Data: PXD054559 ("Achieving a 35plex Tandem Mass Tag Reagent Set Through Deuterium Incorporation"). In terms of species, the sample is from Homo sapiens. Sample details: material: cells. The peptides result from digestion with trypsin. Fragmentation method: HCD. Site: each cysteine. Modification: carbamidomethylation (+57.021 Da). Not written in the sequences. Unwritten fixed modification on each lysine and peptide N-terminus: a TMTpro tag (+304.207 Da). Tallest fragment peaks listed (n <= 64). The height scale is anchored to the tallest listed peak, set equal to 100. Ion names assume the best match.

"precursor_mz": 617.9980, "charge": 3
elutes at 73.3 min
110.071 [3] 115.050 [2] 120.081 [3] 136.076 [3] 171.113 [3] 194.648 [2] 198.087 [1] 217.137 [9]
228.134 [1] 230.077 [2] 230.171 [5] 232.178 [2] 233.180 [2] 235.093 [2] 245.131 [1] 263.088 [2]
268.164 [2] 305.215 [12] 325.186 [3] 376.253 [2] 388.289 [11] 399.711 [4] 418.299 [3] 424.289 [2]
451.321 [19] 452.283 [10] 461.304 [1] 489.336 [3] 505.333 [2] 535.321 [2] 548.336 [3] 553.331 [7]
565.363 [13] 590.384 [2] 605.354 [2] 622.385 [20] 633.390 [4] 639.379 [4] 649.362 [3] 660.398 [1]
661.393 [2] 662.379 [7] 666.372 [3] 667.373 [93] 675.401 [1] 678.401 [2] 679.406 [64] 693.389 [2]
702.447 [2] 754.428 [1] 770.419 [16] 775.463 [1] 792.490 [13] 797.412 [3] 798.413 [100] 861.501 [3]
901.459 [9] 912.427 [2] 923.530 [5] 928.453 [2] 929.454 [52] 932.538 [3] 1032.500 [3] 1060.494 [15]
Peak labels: 115.050 -> int. GG, 120.081 -> immonium F, 171.113 -> int. IG, 217.137 -> int. MI-CO, 228.134 -> int. IGG, 235.093 -> int. MM-CO, 245.131 -> int. MI, 263.088 -> int. MM, 305.215 -> intact tag, 424.289 -> a(1)+, 451.321 -> y(1)+, 452.283 -> b(1)+, 535.321 -> b(2)-H2O+, 548.336 -> y(2)-NH3+, 553.331 -> b(2)+, 565.363 -> y(2)+, 605.354 -> y(3)-NH3+, 622.385 -> y(3)+, 639.379 -> a(3)+, 649.362 -> b(3)-H2O+, 661.393 -> y(4)-H2O+, 662.379 -> y(4)-NH3+, 667.373 -> b(3)+, 679.406 -> y(4)+, 770.419 -> a(4)+, 775.463 -> y(5)-NH3+, 792.490 -> y(5)+, 798.413 -> b(4)+, 901.459 -> a(5)+, 912.427 -> b(5)-NH3+, 923.530 -> y(6)+, 929.454 -> b(5)+, 1032.500 -> a(6)+, 1060.494 -> b(6)+
Leading candidate: FTNMMMIGGNK
Match confidence: 99%
PTMs: only the fixed ones; Formula: C68[13C]14H136N16[15N]4O21S3; Matched intensity: 87%; Bonds covered: 10 of 10; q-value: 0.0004; Protein: Small ribosomal subunit protein uS7m (MRPS7, Q9Y2R9); Protein positions: 94-104; Taxon: Homo sapiens; Order not fixed by the main ion series: none